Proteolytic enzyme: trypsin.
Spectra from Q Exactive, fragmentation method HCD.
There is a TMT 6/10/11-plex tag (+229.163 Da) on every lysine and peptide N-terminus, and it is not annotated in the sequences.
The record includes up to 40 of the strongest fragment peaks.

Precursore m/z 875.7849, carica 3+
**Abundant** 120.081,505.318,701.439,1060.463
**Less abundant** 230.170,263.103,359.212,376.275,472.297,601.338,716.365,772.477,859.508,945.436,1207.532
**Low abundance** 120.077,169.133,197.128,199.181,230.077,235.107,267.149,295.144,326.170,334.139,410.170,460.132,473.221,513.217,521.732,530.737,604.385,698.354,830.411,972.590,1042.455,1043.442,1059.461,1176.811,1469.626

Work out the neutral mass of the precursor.
The value is 2624.333 Da, the product of (m/z − 1.00728) and 3.

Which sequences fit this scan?
ELEDNDDFFDALISAPVEK (99%)

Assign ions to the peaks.
120.081 = imm. F; 169.133 = internal-PV-CO; 197.128 = internal-PV; 230.077 = internal-DN; 230.170 = cleaved tag; 235.107 = internal-DF-CO; 263.103 = internal-DF; 267.149 = internal-FF-CO; 295.144 = internal-FF; 326.170 = internal-PVE; 334.139 = internal-FDA; 359.212 = b1; 376.275 = y1; 410.170 = internal-DFF; 460.132 = internal-DNDD; 472.297 = b2; 505.318 = y2; 601.338 = b3; 604.385 = y3; 698.354 = b4-H2O; 701.439 = y4; 716.365 = b4; 772.477 = y5; 830.411 = b5; 859.508 = y6; 945.436 = b6; 972.590 = y7; 1042.455 = b7-H2O; 1043.442 = b7-NH3; 1060.463 = b7; 1207.532 = b8; 1469.626 = b10

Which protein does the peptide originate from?
Chalcone-flavonone isomerase family protein (KIW84_052157, A0A9D5AEJ6, Pisum sativum), residues 82 to 100.

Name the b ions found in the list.
b1, b2, b3, b4, b5, b6, b7, b8 and b10.

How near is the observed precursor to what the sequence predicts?
Theory gives m/z 875.7827; the error is then +2.5 ppm.

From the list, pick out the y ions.
y1, y2, y3, y4, y5, y6 and y7.